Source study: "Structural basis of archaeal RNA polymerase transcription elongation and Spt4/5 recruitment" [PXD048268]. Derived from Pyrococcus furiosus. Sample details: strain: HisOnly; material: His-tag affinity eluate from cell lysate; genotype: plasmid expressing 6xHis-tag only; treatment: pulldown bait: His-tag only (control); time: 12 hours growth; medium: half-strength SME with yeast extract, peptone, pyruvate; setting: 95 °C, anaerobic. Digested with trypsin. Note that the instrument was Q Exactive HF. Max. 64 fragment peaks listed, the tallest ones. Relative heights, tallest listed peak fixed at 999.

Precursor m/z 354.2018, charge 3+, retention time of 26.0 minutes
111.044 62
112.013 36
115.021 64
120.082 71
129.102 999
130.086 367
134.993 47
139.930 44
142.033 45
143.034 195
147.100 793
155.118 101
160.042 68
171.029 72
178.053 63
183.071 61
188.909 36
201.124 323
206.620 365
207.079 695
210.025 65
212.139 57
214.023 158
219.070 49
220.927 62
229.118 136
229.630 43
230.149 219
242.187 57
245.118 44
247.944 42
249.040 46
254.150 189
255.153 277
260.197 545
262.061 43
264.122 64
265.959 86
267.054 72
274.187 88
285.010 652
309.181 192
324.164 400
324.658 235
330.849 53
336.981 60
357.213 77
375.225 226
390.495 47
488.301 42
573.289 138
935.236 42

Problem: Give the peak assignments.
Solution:
129.102  y1-H2O
130.086  y1-NH3
212.139  b2-H2O
229.630  b4^2
230.149  b2
242.187  y2-H2O
260.197  y2
357.213  y3-H2O
375.225  y3
488.301  y4
573.289  b5

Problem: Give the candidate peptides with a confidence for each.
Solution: TKLDDLDLK
Conf.: 0.99

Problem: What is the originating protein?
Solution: Transcriptional regulatory protein, asnC family (PF0739, Q8U2U0), residues 62 to 70; number of other genes with the same peptide: 1.

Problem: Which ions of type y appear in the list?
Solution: y2, y3 and y4.